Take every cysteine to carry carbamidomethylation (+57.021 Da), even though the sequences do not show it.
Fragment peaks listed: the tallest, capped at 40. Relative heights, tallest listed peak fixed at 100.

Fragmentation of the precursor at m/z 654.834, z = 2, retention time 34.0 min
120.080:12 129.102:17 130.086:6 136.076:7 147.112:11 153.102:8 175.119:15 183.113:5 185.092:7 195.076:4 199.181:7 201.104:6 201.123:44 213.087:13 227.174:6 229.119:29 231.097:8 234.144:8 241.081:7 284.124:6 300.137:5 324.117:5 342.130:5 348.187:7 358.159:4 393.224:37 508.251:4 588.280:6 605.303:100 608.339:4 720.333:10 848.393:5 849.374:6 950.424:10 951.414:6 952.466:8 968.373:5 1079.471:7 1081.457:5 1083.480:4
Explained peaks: y1 +K at 147.112, y2 +S at 234.144, y3 +N at 348.187, y5 +FL at 608.339, y9 at 952.466, b8 at 848.393, y1-H2O at 129.102, y1-NH3 at 130.086, immonium F at 120.080
Call: KPMASADFLNSK
Certainty: 90%
PTMs: none | Cleavages seen: 6 of 11 | Source protein: Methionyl-tRNA formyltransferase (fmt, B4F1L6) | Protein positions: 294-305 | Taxon: Proteus mirabilis | Precursor neutral mass: 1307.653 Da | Stretches of unproven order: K1-M3, A4-D7
Probable co-eluting peptide: VEETEDPDAFR [z=2] - y1 at 175.119, b2 at 229.119, b3 at 358.159, y3 at 393.224, y4 at 508.251, y5 at 605.303, y6 at 720.333, y7 at 849.374, y8 at 950.424

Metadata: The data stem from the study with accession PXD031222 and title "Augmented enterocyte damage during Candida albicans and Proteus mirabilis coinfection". Species listed for the study: Candida albicans and Proteus mirabilis HI4320. Sample conditions: strain: HI4320; medium: KBM cell culture medium; treatment: none (unconditioned medium); time: 5 h. The proteins were cleaved with trypsin. Acquisition was done on Q Exactive HF.